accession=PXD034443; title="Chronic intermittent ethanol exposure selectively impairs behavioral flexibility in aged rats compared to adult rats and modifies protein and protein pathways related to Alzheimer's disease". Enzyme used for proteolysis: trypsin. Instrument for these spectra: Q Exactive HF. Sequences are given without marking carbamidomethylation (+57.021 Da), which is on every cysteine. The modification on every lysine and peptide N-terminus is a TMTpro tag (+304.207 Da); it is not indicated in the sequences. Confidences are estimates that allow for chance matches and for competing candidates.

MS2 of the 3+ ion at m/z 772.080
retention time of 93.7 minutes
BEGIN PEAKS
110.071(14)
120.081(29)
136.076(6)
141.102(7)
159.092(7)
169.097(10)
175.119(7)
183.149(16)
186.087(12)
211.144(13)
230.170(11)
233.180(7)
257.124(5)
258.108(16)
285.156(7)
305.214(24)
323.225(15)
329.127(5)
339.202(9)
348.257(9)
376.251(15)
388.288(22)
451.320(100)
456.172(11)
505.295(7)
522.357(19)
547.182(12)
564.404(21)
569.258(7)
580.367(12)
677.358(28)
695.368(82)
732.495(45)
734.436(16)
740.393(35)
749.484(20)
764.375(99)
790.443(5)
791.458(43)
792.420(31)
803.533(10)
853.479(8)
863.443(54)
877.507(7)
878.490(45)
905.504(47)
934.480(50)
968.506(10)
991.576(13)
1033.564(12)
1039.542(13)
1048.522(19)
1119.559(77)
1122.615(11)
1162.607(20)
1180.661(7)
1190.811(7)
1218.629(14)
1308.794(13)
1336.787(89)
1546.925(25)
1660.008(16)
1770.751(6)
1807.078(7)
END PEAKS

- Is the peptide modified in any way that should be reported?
  No.

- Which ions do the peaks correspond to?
  120.081,F immonium
305.214,cleaved tag
339.202,int. PIQ
451.320,y1
580.367,y2
677.358,b4-H2O
695.368,b4
740.393,y3
792.420,b5
853.479,y4
877.507,a6
905.504,b6
968.506,y5
1033.564,b7
1039.542,y6
1162.607,b8

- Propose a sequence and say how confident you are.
  GAFDPIQEIADICEK
Conf.: 98%
Competing matches: -

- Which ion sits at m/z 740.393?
  m/z 740.393 is assigned as y3, that is, the last 3 residues (CEK), charge 1+.